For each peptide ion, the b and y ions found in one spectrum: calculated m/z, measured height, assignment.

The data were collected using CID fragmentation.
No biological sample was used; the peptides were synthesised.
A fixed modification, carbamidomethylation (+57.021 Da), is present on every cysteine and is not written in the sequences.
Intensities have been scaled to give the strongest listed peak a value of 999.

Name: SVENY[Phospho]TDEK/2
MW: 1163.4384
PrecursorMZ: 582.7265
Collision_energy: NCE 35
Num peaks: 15
187.108 210 b2+
276.155 130 y2+
316.150 100 b3+
391.182 80 y3+
430.193 40 b4+
489.676 999 y7++
492.230 260 y4+
539.210 100 y8++
673.223 140 b5+
735.260 220 y5+
774.271 20 b6+
849.303 789 y6+
889.298 210 b7+
978.345 819 y7+
1018.340 60 b8+

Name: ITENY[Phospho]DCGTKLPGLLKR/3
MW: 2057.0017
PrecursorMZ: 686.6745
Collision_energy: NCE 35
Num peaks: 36
215.139 80 b2+
303.214 40 y2+
342.232 100 y6++
344.182 20 b3+
398.774 50 y7++
416.298 30 y3+
458.225 40 b4+
462.821 60 y8++
513.345 20 y9++
529.382 30 y4+
541.856 50 y10++
586.404 180 y5+
621.871 420 y11++
631.742 110 b10++
679.385 100 y12++
683.456 20 y6+
701.254 30 b5+
736.810 10 b12++
765.321 10 b13++
796.540 80 y7+
800.899 170 y13++
816.281 80 b6+
821.863 50 b14++
857.921 679 y14++
878.405 30 b15++
922.442 999 y15++
924.635 60 y8+
942.452 60 b16++
972.966 739 y16++
976.312 30 b7+
1025.683 10 y9+
1134.381 30 b9+
1242.735 30 y11+
1262.476 20 b10+
1357.762 20 y12+
1375.560 20 b11+

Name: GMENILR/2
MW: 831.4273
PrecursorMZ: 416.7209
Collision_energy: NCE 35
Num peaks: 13
175.119 300 y1+
189.069 280 b2+
258.169 10 y4++
288.203 450 y2+
318.112 120 b3+
322.690 110 y5++
388.210 350 y6++
401.287 130 y3+
432.155 20 b4+
515.330 310 y4+
545.239 160 b5+
644.373 999 y5+
658.323 140 b6+

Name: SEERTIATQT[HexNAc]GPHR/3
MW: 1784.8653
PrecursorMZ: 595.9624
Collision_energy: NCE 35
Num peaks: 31
175.119 115 y1+
205.119 770 y3++
217.082 115 b2+
233.630 33 y4++
302.140 16 b5++
312.178 33 y2+
358.682 49 b6++
385.693 115 y5++
394.201 131 b7++
409.231 475 y3+
444.725 180 b8++
449.723 98 y6++
466.252 999 y4+
500.246 786 y7++
502.226 98 b4+
508.754 508 b9++
535.765 311 y8++
603.273 66 b5+
642.831 33 y10++
716.357 279 b6+
720.881 180 y11++
770.379 459 y5+
785.403 377 y12++
787.394 508 b7+
806.384 901 b13++
849.924 16 y13++
888.442 311 b8+
898.438 164 y6+
999.485 115 y7+
1016.501 164 b9+
1070.522 66 y8+

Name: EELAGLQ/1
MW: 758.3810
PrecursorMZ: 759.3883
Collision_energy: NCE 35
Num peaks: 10
259.092 20 b2+
260.160 20 y2+
317.182 50 y3+
372.177 30 b3+
388.219 120 y4+
443.214 50 b4+
500.235 100 b5+
501.303 180 y5+
613.319 999 b6+
630.346 10 y6+

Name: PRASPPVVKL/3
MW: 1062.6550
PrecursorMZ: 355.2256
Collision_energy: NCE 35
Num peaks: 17
132.102 20 y1+
206.619 50 b4++
254.161 30 b2+
255.145 699 b5++
260.197 50 y2+
278.197 120 y5++
303.672 999 b6++
325.198 20 b3+
326.723 430 y6++
359.265 120 y3+
402.740 20 b8++
412.230 390 b4+
458.334 430 y4+
466.787 30 b9++
509.283 50 b5+
555.386 649 y5+
705.404 10 b7+

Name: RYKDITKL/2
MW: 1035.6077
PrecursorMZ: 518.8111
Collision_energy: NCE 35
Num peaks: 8
260.197 50 y2+
361.245 30 y3+
448.267 20 b3+
453.264 999 b7++
474.329 100 y4+
563.294 200 b4+
676.378 90 b5+
777.425 130 b6+

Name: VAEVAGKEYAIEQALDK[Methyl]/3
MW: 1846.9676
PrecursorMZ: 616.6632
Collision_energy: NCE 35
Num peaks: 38
276.155 240 y2+
294.671 30 y5++
300.155 160 b3+
359.193 90 y6++
389.239 310 y3+
392.714 10 b8++
399.224 180 b4+
415.735 400 y7++
451.253 80 y8++
460.277 509 y4+
470.261 250 b5+
474.245 80 b9++
509.764 709 b10++
527.282 60 b6+
532.785 40 y9++
566.306 569 b11++
588.335 629 y5+
597.306 10 y10++
630.827 390 b12++
655.377 30 b7+
661.354 20 y11++
689.864 649 y12++
694.856 380 b13++
717.378 999 y6+
725.383 639 y13++
730.375 769 b14++
774.917 380 y14++
784.420 100 b8+
786.917 539 b15++
830.462 529 y7+
839.438 500 y15++
844.430 669 b16++
874.957 110 y16++
901.499 70 y8+
947.483 160 b9+
1018.520 769 b10+
1131.604 240 b11+
1260.647 60 b12+

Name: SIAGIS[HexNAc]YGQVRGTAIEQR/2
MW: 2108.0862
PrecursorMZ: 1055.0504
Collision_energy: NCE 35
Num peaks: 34
303.178 220 y2+
329.182 20 b4+
432.220 110 y3+
442.266 10 b5+
515.294 20 y9++
545.304 80 y4+
579.323 30 y10++
607.834 20 y11++
616.341 160 y5+
689.365 60 y12++
696.859 60 b12++
717.389 60 y6+
732.377 50 b6+
747.383 20 b13++
774.410 599 y7+
834.421 140 y13++
890.963 150 y14++
903.965 20 b16++
919.474 230 y15++
930.512 120 y8+
952.462 110 b8+
954.992 589 y16++
1011.534 130 y17++
1029.580 100 y9+
1157.639 30 y10+
1179.589 10 b10+
1335.690 440 b11+
1377.723 30 y12+
1392.712 70 b12+
1493.759 80 b13+
1564.797 80 b14+
1677.881 90 b15+
1806.923 999 b16+
1934.982 360 b17+

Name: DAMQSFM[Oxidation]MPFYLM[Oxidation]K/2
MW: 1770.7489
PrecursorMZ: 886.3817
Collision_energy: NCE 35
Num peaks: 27
294.148 115 y2+
318.112 38 b3+
407.232 154 y3+
446.170 38 b4+
473.232 19 y7++
533.202 58 b5+
570.296 173 y4+
620.284 19 y9++
663.800 77 y10++
680.271 115 b6+
717.364 77 y5+
727.829 154 y11++
793.350 403 y12++
814.417 999 y6+
827.306 211 b7+
828.868 442 y13++
945.457 384 y7+
958.347 365 b8+
1055.400 77 b9+
1092.493 307 y8+
1202.468 154 b10+
1239.561 211 y9+
1326.593 307 y10+
1365.531 173 b11+
1454.652 58 y11+
1478.615 115 b12+
1625.651 115 b13+